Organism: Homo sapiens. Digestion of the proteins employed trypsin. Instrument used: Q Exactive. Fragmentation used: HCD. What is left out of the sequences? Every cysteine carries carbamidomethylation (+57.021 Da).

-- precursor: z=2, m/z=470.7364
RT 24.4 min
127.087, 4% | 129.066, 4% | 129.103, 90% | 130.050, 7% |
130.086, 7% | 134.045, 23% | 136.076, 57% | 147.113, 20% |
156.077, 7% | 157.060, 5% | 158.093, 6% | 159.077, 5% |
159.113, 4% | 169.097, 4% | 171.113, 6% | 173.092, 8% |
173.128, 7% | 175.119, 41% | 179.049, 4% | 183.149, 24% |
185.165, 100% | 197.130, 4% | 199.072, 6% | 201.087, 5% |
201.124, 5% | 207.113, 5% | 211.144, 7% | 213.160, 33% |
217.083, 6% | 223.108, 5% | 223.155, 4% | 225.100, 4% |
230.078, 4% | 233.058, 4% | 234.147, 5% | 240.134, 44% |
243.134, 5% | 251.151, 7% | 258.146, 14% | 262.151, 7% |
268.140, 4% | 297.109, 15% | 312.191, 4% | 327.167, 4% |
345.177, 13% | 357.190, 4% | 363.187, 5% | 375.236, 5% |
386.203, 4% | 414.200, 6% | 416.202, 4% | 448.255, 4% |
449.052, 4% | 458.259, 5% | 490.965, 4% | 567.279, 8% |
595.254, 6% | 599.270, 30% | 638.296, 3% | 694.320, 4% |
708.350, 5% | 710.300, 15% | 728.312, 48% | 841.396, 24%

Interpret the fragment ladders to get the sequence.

The precursor at m/z 470.7364, charge 2+, has a neutral mass of 939.458 Da.

y series, reading in from the C-terminus, initial value water plus a proton (19.018):
y1 134.045: +115.027 = D
y2 297.109: +163.064 = Y
y? 599.270: +302.161 = an unread stretch
y? 728.312: +129.042 = E
y? 841.396: +113.084 = L/I
Beyond the last y ion, up to the whole peptide (MH+): 99.07 = V

Partial sequence: VLE{302.161}YD. L is written for L/I.

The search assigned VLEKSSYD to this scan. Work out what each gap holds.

- KSS: calculated 302.159, observed 302.161
Peptide mass: 939.455 Da (calculated).

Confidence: 98%
Annotated peaks:
  134.045 y1
  136.076 imm Y
  185.165 a2
  213.160 b2
  240.134 internal EK-H2O
  243.134 internal LE
  258.146 internal EK
  297.109 y2
  327.167 internal EKS-H2O
  345.177 internal EKS
  458.259 internal LEKS
  599.270 y5
  710.300 y6-H2O
  728.312 y6
  841.396 y7